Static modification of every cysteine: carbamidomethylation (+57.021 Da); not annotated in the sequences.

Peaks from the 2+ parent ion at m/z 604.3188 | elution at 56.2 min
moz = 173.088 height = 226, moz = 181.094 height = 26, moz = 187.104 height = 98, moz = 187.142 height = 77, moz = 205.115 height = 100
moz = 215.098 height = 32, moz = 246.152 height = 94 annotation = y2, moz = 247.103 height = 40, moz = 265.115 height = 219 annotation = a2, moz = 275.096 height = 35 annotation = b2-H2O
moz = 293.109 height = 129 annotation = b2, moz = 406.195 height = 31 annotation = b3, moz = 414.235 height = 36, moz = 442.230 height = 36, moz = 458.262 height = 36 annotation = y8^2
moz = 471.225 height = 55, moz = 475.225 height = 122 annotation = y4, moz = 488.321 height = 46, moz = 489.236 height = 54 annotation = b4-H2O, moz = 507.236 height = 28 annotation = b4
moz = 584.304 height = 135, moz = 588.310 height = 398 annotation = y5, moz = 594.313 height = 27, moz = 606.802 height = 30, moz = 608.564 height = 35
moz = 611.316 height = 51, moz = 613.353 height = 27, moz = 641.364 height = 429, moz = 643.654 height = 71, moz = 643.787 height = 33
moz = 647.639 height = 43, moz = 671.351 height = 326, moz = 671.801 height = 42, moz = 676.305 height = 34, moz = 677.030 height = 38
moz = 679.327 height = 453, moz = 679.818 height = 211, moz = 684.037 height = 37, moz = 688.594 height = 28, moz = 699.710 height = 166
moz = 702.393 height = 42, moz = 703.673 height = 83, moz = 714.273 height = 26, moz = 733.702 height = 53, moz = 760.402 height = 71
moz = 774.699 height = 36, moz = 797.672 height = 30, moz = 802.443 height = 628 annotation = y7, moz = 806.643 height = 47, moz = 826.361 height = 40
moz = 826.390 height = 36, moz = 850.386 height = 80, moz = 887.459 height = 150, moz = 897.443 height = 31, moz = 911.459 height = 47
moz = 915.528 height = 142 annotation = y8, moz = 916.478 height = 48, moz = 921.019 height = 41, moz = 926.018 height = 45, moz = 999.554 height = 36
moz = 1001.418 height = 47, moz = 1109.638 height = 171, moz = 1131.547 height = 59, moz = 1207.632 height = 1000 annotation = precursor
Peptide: EYITLLNDAR (very high)
Molecular formula: C53H86N14O18; Share of listed intensity explained: 41%; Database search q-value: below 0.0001; From protein: UPF0145 protein CPM_1691 (CPM_1691, A0A1N5W9B6); Neutral mass: 1206.623 Da

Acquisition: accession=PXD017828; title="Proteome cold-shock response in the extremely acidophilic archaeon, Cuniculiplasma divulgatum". In terms of species, the sample is from Cuniculiplasma divulgatum. The study asks how the acidophilic archaeon Cuniculiplasma divulgatum responds to a short cold shock. Triplicate exponential cultures grown at 37 °C were split; one half was placed at 0 °C for 3 h while the other half stayed at 37 °C, and intracellular proteomes were compared by label-free quantification. Sample conditions: strain: S5 (JCM 30642T); material: cells; medium: modified DSMZ medium 88. Digested with trypsin.